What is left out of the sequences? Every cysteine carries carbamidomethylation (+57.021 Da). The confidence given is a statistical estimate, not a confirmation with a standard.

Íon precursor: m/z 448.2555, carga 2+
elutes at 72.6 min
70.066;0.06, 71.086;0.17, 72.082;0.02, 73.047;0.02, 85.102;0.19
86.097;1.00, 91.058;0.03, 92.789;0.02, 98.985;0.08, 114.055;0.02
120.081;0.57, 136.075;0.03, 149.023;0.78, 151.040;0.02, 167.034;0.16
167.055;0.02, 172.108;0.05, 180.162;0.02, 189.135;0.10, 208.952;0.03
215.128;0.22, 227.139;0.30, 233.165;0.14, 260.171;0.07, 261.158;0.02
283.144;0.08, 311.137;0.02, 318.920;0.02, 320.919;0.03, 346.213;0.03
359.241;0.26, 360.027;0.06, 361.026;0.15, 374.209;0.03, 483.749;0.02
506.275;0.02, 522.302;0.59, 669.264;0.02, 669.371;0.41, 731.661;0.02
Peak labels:
| m/z | ion |
|---|---|
| 189.135 | y1 +R[+14.0157] |
| 260.171 | y2 +A |
| 359.241 | y3 +V |
| 522.302 | y4 +Y |
| 669.371 | y5 +F |
| 114.055 | b1 +[+42.0106]-A |
| 227.139 | b2 +L |
| 374.209 | b3 +F |
| 172.108 | y1-NH3 |
| 346.213 | a3 |
| 233.165 | int. LF-CO |
| 261.158 | int. LF |
| 283.144 | int. FY-CO |
| 311.137 | int. FY |
| 72.082 | imm(V) |
| 86.097 | imm(L/I) |
| 120.081 | imm(F) |
| 136.075 | imm(Y) |
Hits:
* [+42.0106]-ALFYVAR[+14.0157] (prob. 0.99)
Modified residues: acetylation on the N-terminus and methylation on R7
Share of listed intensity explained: 64%
Backbone bonds with an ion: 6 of 6
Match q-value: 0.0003
Source protein: ATP-dependent RNA helicase DDX51 (DDX51, Q8N8A6)
Protein positions: 2-8
Taxon: Homo sapiens
Order not fixed by the main ion series: none

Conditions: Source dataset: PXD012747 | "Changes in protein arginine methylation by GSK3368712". This one is from Homo sapiens. The study asks how inhibiting Type I protein arginine methyltransferases with GSK3368712 changes arginine methylation in cancer cell lines. Cells were treated with DMSO, GSK3368712, the PRMT5 inhibitor GSK3203591 or both for 4 days. Methylated peptides were enriched with antibodies against monomethyl, asymmetric dimethyl and symmetric dimethyl arginine. For digestion, trypsin was used. Method used for fragmentation: HCD.